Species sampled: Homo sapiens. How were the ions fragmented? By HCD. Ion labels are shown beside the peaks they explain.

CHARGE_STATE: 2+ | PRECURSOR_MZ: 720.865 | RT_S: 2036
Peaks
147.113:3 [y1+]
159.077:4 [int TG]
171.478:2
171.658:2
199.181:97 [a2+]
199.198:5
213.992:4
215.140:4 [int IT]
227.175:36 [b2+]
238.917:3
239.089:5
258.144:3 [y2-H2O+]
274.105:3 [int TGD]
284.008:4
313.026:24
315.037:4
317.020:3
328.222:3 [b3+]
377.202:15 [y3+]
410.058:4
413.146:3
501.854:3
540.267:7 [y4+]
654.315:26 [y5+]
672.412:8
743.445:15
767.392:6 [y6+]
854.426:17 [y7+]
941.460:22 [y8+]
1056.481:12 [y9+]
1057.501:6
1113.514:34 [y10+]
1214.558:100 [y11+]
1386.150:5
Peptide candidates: {"LITGDSSINYTEK": "confident"}
Mods: none; Protein: Nuclear receptor subfamily 2 group C member 1 (NR2C1, P13056); Residues: 352-364; Organism: Homo sapiens; Order not shown by the fragments: T11-E12